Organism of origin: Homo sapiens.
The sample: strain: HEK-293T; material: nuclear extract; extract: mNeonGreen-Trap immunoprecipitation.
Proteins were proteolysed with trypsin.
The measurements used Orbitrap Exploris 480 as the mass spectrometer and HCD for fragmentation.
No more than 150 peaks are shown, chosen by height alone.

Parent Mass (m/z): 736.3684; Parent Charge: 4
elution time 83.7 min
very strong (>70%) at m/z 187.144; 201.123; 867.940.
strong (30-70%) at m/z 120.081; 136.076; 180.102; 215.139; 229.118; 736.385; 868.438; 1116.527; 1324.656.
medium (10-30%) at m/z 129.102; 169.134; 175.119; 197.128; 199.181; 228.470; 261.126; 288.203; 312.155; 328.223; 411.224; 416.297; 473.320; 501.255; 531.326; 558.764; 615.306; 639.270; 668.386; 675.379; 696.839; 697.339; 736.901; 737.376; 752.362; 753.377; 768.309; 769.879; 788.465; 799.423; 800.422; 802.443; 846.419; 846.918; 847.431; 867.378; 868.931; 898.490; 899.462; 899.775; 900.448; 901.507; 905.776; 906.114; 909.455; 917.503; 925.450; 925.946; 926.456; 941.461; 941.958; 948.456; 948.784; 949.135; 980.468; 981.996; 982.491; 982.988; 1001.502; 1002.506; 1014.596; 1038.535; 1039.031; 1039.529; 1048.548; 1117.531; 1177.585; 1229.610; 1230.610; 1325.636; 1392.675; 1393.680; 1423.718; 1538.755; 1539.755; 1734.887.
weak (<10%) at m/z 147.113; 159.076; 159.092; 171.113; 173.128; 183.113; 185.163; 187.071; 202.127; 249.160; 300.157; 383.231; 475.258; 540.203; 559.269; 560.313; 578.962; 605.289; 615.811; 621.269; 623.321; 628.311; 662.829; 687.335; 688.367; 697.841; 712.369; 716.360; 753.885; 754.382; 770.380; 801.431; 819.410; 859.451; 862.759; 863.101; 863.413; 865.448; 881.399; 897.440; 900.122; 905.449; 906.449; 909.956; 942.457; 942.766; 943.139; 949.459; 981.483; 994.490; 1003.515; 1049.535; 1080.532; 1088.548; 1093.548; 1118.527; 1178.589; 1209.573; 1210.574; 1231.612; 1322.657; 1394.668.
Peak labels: 147.113 (y1 +K), 416.297 (y3 +LR), 531.326 (y4 +D), 668.386 (y5 +H), 799.423 (y6 +M), 898.490 (y7 +V), 1001.502 (y8 +C), 501.255 (y8^2+), 1116.527 (y9 +D), 558.764 (y9^2+), 1229.610 (y10 +L), 615.306 (y10^2+), 1392.675 (y11 +Y), 696.839 (y11^2+), 753.377 (y12^2+ +L), 846.419 (y14^2+ +GE), 925.450 (y16^2+ +GT), 981.996 (y17^2+ +L), 1038.535 (y18^2+ +I), 905.449 (y24^3+), 948.456 (y25^3+ +E), 229.118 (b2 +VE), 768.309 (b7), 867.378 (b8 +V), 980.468 (b9 +I), 1093.548 (b10 +L), 129.102 (y1-H2O), 201.123 (a2), 981.483 (precursor^3+), 300.157 (int. GEL), 136.076 (imm(Y)), 202.127 (a2 isotope), 559.269 (y9^2+ isotope), 615.811 (y10^2+ isotope), 697.339 (y11^2+ isotope), 697.841 (y11^2+ 2nd isotope), 753.885 (y12^2+ isotope), 754.382 (y12^2+ 2nd isotope), 800.422 (y6 isotope), 801.431 (y6 2nd isotope), 846.918 (y14^2+ isotope), 905.776 (y24^3+ isotope), 906.114 (y24^3+ 2nd isotope), 906.449 (y24^3+ 3rd isotope), 925.946 (y16^2+ isotope), 948.784 (y25^3+ isotope), 982.491 (y17^2+ isotope), 982.988 (y17^2+ 2nd isotope), 1002.506 (y8 isotope), 1003.515 (y8 2nd isotope), 1039.031 (y18^2+ isotope), 1039.529 (y18^2+ 2nd isotope), 1117.531 (y9 isotope), 1118.527 (y9 2nd isotope), 1230.610 (y10 isotope), 1231.612 (y10 2nd isotope), 1393.680 (y11 isotope)
Plausible peptides:
1. VEESGEHVILGTGELYLDCVMHDLRK	almost certain, 99%
PTMs: none
Calculated mass: 2941.4314 Da
Precursor error: +4.5 ppm
Share of listed intensity explained: 41%
Bonds covered: 18 of 25
Species: Homo sapiens
Observed mass: 2941.444 Da
Order not shown by the fragments: E3-H7, G11-T12, G13-E14, L24-R25